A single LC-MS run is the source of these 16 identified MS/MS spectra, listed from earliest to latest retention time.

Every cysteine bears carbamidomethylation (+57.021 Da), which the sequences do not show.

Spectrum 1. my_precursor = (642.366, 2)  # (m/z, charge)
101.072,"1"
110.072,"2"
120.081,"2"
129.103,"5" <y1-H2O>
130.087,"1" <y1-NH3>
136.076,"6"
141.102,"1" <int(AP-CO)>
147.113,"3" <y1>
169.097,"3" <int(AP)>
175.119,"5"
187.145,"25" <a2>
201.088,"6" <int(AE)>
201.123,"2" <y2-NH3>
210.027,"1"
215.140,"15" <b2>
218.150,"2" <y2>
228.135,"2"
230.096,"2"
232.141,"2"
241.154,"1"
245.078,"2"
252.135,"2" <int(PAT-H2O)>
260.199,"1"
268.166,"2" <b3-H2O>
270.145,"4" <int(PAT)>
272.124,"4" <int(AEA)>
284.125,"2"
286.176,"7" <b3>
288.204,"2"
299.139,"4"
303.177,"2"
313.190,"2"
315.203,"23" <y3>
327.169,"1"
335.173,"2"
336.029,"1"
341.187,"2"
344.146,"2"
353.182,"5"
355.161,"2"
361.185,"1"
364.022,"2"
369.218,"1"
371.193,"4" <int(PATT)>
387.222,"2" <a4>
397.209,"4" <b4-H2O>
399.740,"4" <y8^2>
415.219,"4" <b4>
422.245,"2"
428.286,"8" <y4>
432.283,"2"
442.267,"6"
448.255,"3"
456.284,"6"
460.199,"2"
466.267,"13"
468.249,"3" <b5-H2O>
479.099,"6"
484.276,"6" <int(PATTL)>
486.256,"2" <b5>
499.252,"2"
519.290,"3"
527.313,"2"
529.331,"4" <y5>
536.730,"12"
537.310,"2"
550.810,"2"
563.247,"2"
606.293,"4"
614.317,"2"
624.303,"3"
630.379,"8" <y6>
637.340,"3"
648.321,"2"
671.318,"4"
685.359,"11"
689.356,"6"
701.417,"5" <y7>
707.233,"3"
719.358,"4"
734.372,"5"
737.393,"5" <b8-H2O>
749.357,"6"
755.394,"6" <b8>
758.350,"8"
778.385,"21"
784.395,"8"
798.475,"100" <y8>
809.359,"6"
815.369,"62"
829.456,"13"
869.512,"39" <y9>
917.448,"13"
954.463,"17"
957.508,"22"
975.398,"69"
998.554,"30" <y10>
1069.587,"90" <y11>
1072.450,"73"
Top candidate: TLAEAPATTLPAK (0.99)
Probably co-isolated: GGVPCGSFYEGR [z=2] - y1 175.12, y2 232.14, y3 361.19, y5 671.32, y6 758.35, y7 815.37, y8 975.40, y9 1072.45

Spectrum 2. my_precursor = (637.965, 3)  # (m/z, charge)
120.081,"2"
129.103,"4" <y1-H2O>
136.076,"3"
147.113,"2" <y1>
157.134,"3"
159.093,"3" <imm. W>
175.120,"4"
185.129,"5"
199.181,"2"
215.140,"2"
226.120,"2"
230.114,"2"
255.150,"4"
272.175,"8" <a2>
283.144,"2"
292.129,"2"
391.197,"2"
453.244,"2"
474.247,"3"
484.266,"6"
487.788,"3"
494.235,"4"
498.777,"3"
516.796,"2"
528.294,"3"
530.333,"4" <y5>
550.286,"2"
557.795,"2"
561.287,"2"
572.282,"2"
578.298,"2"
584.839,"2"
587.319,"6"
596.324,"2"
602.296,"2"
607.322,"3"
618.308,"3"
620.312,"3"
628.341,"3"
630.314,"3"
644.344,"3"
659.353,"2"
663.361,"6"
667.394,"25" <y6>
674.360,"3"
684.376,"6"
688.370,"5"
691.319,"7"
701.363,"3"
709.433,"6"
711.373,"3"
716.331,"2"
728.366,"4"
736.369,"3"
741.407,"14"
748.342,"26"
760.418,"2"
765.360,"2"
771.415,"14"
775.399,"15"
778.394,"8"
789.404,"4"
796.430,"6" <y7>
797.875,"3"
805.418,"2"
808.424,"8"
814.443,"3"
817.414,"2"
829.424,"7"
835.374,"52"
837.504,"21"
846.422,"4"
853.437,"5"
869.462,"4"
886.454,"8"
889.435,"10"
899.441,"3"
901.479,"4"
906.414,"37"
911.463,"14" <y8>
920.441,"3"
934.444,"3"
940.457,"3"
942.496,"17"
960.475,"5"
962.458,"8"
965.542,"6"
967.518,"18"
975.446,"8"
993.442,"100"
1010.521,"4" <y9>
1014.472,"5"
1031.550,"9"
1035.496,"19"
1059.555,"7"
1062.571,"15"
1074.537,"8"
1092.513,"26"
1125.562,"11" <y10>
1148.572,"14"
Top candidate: WLEDNEDVDEHGQVVK (0.90)
Probably co-isolated: ALVSASGGGWSER [z=2] - y1 175.12, b2 185.13, y3 391.20, y6 691.32, y7 748.34, y8 835.37, y9 906.41, y10 993.44, y11 1092.51

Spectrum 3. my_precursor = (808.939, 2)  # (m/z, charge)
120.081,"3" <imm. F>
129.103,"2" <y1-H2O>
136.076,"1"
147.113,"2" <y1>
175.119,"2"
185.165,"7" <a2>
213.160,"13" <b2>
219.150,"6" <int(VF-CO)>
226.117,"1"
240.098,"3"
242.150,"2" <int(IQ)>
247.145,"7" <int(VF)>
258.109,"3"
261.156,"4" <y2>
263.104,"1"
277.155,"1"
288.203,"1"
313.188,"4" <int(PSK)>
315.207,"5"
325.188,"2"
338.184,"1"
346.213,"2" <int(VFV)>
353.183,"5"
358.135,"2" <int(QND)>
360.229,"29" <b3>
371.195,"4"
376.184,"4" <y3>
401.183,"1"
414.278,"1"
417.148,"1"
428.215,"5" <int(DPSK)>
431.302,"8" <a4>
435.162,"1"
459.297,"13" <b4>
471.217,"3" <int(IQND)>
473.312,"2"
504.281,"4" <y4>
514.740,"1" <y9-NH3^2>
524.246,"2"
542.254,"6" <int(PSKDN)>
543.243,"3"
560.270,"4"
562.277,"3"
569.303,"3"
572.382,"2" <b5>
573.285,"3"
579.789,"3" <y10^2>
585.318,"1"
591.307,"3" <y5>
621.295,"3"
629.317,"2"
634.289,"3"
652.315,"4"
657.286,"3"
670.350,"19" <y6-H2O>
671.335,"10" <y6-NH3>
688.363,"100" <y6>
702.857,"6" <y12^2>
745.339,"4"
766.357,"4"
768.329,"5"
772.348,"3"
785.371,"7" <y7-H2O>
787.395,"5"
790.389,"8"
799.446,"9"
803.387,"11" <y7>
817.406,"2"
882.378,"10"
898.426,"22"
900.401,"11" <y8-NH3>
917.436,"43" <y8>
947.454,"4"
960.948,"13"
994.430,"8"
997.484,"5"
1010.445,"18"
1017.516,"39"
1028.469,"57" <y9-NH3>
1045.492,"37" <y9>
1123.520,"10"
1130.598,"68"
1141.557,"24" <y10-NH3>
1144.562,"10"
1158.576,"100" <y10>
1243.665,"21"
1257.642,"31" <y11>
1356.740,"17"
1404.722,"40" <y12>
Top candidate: LVFVIQNDPSKDNK (0.99)

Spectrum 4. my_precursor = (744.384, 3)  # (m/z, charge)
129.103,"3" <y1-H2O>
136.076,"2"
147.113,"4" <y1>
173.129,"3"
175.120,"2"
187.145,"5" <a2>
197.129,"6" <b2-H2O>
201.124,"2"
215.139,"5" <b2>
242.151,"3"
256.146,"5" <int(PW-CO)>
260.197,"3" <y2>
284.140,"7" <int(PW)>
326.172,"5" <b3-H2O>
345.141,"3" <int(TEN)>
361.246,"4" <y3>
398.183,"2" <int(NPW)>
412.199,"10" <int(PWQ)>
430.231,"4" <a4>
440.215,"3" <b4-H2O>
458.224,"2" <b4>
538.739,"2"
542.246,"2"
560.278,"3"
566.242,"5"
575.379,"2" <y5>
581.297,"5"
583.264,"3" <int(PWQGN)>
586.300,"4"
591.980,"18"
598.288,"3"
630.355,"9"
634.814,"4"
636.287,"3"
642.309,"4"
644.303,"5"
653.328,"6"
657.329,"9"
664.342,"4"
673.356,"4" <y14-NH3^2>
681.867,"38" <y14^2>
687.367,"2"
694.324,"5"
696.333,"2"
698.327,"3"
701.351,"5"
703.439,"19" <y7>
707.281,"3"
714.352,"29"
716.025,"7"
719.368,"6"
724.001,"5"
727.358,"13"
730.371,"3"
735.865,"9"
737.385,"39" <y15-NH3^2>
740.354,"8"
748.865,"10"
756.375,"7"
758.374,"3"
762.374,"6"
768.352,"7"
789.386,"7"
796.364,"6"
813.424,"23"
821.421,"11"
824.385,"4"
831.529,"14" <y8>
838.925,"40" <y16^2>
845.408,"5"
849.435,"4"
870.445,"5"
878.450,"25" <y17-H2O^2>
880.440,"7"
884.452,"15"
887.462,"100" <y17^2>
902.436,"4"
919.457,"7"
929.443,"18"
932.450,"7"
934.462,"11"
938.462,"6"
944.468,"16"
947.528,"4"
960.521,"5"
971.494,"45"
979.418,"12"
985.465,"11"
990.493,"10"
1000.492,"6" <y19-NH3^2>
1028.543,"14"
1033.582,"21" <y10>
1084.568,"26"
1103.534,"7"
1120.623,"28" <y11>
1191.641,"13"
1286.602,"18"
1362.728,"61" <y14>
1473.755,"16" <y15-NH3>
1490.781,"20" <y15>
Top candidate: LTENPWQGNASSDKGATLTIK (0.99)

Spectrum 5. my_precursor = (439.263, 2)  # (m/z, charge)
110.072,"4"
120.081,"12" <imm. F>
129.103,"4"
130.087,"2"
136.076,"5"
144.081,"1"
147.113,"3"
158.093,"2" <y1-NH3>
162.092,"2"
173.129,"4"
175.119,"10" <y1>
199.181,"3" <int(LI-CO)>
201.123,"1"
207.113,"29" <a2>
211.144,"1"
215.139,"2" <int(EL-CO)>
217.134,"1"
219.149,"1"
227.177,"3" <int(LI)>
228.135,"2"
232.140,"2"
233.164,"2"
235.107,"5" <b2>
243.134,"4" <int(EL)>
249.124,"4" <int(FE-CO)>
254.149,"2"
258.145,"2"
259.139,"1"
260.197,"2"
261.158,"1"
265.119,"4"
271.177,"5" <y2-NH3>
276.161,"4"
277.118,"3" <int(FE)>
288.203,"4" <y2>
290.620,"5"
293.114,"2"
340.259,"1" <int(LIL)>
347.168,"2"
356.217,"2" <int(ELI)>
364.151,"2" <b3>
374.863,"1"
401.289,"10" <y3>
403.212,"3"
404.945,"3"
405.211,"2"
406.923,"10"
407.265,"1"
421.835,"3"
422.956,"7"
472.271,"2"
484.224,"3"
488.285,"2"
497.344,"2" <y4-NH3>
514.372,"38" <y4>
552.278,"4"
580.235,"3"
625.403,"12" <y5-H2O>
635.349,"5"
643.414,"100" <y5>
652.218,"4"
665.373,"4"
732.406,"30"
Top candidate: SFELILR (0.99)

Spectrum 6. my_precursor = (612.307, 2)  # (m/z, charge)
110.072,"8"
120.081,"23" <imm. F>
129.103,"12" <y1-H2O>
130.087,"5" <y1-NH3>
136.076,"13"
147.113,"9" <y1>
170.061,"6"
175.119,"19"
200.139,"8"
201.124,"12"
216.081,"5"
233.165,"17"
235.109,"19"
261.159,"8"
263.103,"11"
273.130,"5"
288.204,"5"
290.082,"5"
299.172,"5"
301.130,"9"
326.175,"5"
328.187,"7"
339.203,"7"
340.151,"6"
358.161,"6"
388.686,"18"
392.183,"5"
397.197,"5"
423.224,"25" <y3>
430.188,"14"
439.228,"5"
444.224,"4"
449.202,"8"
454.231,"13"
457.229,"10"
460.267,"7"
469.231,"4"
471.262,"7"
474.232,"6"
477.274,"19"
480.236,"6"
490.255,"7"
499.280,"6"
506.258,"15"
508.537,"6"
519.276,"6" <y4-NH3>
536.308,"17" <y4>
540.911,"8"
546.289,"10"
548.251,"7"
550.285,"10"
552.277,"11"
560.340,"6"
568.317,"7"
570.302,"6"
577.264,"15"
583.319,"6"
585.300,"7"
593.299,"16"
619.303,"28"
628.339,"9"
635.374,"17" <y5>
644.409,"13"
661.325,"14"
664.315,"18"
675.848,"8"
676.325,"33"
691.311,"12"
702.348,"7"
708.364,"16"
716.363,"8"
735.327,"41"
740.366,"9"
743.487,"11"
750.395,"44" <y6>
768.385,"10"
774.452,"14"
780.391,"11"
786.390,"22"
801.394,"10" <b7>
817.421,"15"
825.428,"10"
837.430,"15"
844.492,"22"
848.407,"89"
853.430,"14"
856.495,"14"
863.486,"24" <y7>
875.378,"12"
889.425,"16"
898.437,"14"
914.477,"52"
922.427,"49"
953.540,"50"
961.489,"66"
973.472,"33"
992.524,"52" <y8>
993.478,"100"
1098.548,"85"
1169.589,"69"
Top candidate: ACELDVIFEK (0.90)

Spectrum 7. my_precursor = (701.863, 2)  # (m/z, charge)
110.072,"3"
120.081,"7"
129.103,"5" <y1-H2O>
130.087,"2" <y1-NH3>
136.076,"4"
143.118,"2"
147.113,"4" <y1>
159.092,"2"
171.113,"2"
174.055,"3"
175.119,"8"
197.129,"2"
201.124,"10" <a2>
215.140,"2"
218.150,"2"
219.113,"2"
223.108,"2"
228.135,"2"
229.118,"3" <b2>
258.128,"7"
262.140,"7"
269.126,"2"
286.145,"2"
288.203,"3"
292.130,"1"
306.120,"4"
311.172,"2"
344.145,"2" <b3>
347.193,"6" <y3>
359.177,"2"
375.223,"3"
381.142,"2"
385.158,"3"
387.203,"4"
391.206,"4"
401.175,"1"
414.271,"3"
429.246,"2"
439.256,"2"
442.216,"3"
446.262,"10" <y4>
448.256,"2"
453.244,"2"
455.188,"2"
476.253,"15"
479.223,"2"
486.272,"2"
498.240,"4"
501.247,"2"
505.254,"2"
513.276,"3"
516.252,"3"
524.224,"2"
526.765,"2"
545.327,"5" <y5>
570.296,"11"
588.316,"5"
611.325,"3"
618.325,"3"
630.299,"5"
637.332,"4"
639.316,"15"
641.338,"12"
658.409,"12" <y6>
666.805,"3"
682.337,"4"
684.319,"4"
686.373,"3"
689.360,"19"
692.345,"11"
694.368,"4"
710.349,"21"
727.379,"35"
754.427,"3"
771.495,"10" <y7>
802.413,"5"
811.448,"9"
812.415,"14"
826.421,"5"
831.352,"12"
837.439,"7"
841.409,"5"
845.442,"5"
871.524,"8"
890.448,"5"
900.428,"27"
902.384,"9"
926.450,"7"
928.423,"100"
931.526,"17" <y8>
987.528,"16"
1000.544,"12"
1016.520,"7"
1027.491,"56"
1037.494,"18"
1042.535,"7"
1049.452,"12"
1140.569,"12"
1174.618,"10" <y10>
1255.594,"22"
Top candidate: DLDQCLLVVAEK (0.90)

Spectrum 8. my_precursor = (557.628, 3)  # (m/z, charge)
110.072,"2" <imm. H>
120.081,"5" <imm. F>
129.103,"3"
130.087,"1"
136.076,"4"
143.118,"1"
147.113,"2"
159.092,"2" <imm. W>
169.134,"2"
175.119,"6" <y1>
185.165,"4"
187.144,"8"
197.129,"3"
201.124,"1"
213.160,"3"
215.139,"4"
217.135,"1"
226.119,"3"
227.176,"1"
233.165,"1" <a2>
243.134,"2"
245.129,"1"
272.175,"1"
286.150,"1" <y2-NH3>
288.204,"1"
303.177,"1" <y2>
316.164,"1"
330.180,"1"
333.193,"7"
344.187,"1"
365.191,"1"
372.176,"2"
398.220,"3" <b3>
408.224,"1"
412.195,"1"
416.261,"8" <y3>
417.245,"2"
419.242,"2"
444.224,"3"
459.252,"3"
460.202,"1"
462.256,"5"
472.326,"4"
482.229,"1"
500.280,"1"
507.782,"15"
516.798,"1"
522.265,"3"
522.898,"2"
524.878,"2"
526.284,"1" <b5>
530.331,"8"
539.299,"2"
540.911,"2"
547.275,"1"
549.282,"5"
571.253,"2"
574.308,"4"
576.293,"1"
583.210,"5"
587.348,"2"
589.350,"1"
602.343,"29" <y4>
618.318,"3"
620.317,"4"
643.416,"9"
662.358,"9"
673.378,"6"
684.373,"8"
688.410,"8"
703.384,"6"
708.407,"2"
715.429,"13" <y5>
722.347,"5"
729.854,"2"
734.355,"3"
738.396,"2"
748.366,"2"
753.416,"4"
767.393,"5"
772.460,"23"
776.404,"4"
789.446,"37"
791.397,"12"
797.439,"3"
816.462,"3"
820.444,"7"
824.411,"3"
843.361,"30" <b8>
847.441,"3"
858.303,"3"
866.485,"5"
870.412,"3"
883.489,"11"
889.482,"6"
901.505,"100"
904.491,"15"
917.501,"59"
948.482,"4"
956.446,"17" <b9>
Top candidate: IFHGADSDIIWLQR (0.99)
Probably co-isolated: VPPFVAAAWR [z=2] - b2 197.13, y5 574.31, y6 673.38, y7 820.44, y8 917.50

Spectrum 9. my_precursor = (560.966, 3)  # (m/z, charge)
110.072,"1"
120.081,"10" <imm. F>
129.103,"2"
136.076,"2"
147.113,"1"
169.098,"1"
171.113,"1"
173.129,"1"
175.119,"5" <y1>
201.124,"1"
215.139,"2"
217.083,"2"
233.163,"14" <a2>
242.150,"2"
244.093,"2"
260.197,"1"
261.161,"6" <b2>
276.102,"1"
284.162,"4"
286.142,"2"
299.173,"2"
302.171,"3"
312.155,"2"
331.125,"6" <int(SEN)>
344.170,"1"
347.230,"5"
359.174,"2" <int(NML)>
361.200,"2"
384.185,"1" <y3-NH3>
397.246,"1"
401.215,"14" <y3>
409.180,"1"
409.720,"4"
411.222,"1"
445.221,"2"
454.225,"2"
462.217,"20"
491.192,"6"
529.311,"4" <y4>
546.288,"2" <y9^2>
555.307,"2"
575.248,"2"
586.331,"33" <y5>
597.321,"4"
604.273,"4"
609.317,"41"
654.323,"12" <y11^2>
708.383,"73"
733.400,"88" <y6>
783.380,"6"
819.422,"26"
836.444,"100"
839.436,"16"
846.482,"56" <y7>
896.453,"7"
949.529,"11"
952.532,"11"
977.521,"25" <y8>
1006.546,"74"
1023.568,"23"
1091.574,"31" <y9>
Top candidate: FLISENMLFGKPER (0.99)

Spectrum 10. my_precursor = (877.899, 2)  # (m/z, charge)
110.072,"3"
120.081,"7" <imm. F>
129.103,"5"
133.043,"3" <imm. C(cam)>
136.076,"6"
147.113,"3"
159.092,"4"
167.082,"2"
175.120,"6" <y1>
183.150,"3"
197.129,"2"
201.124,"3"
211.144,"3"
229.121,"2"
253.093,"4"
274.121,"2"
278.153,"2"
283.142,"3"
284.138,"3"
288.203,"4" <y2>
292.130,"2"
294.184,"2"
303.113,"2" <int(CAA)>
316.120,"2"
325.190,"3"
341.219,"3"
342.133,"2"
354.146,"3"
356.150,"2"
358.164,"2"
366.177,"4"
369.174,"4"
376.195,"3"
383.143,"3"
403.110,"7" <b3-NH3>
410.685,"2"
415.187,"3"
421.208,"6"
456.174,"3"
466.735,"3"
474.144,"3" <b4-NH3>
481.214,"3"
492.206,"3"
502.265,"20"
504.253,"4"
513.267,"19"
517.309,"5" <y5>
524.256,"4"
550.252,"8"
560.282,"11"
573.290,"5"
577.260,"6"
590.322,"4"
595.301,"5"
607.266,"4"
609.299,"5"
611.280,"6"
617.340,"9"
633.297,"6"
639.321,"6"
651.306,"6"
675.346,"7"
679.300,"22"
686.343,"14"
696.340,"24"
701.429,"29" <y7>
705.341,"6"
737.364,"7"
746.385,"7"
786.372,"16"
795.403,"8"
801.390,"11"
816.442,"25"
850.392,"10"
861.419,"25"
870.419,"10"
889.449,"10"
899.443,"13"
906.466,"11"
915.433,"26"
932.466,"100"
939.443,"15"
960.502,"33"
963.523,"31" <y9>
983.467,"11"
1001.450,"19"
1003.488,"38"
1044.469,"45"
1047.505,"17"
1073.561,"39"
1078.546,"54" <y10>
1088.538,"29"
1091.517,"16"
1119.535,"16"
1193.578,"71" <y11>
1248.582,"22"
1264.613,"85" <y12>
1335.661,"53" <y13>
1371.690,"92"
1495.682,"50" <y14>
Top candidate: QMCAADDFDALAASLR (0.99)

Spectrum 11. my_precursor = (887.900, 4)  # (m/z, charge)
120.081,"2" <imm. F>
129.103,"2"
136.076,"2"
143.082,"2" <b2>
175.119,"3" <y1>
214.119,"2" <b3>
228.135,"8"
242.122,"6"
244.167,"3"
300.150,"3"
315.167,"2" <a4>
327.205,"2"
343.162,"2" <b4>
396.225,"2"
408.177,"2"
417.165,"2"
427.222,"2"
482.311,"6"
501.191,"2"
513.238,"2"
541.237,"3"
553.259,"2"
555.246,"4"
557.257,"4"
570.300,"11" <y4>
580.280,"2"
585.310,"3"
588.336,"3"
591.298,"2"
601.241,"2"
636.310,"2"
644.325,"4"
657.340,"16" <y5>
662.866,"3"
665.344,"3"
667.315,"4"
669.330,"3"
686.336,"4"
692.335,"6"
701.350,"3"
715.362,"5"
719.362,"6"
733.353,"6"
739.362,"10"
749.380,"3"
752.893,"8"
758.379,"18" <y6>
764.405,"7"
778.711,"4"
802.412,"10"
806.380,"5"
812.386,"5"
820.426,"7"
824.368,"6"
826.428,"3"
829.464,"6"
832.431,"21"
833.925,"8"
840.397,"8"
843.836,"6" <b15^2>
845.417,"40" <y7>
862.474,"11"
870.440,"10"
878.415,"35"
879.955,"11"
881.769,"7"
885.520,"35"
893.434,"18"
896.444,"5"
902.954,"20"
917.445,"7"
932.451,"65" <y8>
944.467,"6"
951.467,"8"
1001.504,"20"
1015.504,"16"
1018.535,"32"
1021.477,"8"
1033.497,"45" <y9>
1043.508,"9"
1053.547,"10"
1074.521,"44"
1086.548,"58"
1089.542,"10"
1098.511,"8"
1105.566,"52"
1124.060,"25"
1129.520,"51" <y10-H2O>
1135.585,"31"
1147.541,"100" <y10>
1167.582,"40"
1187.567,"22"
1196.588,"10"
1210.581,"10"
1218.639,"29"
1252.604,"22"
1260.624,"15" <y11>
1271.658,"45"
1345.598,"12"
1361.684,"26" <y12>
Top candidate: AAAETSENEHECELDTELSATLNTSSTSFTFR (0.90)
Probably co-isolated: LNVSVDDIHALVMGGHGDTM(ox)VPLPR [z=3] - b2 228.14, b3 327.21, y4 482.31, y7 829.46, y9 1001.50

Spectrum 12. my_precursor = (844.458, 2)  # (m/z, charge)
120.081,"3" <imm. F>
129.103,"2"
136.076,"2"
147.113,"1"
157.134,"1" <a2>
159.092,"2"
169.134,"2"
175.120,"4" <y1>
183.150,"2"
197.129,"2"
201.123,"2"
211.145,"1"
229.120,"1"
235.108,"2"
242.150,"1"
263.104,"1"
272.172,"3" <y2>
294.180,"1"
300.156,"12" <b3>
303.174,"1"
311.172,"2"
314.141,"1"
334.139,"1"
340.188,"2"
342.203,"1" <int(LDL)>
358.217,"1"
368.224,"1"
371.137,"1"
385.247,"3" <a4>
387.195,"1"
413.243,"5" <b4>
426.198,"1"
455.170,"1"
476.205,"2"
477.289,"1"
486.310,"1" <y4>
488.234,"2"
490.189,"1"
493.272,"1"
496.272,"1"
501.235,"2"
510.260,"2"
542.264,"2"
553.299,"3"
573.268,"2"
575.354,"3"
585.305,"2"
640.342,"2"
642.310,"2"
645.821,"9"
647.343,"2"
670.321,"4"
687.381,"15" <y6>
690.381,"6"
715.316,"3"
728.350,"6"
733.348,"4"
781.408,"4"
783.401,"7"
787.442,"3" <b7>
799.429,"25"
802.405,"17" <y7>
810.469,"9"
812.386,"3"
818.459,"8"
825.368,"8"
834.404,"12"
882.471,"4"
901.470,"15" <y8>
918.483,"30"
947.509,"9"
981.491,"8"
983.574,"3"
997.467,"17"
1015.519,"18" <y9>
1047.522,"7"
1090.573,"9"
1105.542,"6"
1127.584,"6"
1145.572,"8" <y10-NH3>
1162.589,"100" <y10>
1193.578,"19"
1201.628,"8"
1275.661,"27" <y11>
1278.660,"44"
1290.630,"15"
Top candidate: ALDLIFNVDSNTLPR (0.99)

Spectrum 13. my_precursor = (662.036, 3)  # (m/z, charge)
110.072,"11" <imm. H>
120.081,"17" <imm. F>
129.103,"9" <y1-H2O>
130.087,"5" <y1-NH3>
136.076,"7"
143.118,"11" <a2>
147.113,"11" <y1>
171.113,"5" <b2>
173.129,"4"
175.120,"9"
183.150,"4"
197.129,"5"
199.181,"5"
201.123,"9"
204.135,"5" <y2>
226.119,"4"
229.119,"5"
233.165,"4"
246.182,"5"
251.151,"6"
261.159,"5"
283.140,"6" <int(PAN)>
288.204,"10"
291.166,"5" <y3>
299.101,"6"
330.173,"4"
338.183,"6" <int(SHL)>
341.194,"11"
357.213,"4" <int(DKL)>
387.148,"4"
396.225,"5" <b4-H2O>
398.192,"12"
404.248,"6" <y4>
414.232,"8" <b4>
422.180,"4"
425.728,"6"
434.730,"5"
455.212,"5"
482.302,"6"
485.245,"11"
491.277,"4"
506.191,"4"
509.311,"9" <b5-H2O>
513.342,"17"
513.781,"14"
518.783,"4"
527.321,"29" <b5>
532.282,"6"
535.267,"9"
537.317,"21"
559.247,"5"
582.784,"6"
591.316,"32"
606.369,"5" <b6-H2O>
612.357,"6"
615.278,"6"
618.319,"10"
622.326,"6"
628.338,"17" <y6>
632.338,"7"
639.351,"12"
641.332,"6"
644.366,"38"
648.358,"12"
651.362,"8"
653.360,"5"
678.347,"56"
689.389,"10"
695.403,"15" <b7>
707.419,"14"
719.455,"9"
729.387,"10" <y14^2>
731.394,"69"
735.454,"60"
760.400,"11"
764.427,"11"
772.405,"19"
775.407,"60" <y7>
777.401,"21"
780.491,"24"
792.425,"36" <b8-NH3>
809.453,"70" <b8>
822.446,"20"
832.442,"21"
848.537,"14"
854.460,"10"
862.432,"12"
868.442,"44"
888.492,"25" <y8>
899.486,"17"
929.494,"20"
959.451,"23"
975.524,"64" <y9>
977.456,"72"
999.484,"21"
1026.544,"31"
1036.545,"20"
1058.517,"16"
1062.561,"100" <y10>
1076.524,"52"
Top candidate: AVDKLPANISSLFSHLSGK (0.99)

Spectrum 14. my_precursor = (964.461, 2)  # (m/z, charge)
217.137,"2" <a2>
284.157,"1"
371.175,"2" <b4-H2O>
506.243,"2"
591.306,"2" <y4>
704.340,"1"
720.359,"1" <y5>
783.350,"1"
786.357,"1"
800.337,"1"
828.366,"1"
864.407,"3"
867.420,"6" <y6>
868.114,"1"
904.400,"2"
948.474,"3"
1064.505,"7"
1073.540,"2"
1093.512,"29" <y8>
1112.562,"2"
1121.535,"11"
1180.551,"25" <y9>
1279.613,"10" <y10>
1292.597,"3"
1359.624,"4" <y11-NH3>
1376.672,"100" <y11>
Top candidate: MLGSYPVSPEFEMVWR (0.90)

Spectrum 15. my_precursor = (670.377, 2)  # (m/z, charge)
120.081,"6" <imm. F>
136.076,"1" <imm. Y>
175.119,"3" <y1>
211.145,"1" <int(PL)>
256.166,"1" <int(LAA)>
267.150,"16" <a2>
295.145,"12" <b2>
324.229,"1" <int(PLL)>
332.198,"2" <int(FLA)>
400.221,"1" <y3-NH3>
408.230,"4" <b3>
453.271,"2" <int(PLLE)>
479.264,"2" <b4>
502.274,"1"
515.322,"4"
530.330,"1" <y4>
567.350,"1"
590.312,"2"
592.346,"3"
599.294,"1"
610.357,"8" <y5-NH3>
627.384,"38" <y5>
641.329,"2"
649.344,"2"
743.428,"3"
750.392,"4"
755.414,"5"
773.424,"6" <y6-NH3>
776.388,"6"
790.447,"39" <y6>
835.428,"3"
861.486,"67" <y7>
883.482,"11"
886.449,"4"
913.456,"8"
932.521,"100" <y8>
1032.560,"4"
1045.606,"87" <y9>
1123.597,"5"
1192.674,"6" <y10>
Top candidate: FFLAAYPLLER (0.99)
Probably co-isolated: HLEVLYMPIYTFAQQR [z=3] - y4 502.27, b5 592.35, y5 649.34, y6 750.39, b6 755.41, b7 886.45, y7 913.46, y9 1123.60

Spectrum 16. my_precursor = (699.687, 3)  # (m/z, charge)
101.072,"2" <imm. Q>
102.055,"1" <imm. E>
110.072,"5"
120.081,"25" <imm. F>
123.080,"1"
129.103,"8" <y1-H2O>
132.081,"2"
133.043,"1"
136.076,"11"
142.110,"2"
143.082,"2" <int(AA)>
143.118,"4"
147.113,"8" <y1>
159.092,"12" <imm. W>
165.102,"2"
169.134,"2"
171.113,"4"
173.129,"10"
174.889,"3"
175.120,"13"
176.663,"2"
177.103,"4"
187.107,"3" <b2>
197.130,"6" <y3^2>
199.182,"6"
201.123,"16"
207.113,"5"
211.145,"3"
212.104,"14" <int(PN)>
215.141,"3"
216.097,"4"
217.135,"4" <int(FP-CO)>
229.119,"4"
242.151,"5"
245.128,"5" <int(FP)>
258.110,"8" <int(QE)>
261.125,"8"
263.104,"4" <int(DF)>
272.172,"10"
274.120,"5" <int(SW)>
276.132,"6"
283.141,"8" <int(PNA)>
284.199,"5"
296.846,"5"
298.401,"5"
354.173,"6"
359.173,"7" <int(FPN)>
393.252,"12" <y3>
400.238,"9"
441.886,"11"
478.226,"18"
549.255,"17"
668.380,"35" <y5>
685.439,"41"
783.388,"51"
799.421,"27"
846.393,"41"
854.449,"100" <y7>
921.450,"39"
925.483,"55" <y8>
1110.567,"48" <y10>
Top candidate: VSWQELFPNAAADFQFVK (0.90)

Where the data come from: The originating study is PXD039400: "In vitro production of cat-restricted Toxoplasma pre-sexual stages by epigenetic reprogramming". The study covers Homo sapiens and Toxoplasma gondii RH. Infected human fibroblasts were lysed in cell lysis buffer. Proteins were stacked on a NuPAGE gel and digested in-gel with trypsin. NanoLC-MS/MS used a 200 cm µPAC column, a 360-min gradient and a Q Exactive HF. The sample: strain: RH AP2XII-1 mAID / AP2XI-2 mAID; material: infected human foreskin fibroblast cells; genotype: AP2XII-1 and AP2XI-2 conditional double knockdown (auxin-inducible degron); treatment: indole-3-acetic acid (AP2 depletion); time: 48 h; medium: DMEM with 10% fetal bovine serum. Enzyme: trypsin. Measured on Q Exactive HF.